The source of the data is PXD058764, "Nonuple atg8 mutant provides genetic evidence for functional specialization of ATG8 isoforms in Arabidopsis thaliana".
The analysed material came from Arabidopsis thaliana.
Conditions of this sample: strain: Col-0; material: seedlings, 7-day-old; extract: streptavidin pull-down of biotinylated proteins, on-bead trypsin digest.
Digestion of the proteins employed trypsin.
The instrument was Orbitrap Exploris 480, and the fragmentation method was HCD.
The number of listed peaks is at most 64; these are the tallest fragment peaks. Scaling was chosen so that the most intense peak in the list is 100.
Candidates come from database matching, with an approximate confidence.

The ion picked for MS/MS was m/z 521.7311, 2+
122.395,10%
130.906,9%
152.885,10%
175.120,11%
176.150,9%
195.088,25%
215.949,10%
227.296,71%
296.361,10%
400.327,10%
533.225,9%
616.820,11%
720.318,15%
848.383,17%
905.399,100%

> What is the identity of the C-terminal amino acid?
R = arginine.

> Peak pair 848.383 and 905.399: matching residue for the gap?
The residue matching the gap of 57.016 is glycine (G), residue mass 57.021.

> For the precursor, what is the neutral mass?
1041.448 Da, calculated as (m/z − 1.00728) × 2.

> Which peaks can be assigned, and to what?
175.120	y1 +R
720.318	y6
848.383	y7 +Q
905.399	y8 +G
195.088	b2 +HG

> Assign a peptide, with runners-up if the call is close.
HGQEEEASR (confidence 99%)